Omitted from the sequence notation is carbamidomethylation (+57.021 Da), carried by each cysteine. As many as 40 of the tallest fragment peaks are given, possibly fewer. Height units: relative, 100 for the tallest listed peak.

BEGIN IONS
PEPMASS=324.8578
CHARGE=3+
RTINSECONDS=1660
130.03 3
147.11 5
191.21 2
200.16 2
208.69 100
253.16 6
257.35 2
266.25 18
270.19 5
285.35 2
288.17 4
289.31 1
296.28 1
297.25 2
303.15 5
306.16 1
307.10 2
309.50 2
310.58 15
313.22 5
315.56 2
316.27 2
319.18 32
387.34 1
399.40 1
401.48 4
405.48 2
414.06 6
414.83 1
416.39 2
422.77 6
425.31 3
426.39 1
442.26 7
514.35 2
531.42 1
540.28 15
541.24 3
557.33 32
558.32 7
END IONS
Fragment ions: y3++ = 208.69 | precursor-H2O+++ = 319.18 | b4 = 557.33 | y4++ = 266.25 | b4-NH3 = 540.28 | b4 13C = 558.32 | b3 = 442.26 | y2 = 303.15 | y1 = 147.11 | b2 = 313.22 | b4-NH3 13C = 541.24 | b3-NH3 = 425.31 | b3-NH3 13C = 426.39
Putative peptide: (carb)-RLEDLRK
Chance of being right: 0.90
Mods: carbamylation on the N-terminus | Mass error: +0.4 ppm | Explained intensity: 75% | Neutral mass: 971.552 Da | Stretches of unproven order: R1-L2

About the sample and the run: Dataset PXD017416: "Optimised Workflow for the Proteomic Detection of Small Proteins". Taxonomy: Bacillus subtilis subsp. subtilis str. 168. Recorded for this sample: strain: 168 trp+; material: cells; extract: Lys-C digest; method: LTQ Orbitrap Elite, CID. Method used for fragmentation: CID. Fragment m/z values are accurate only to about 0.5.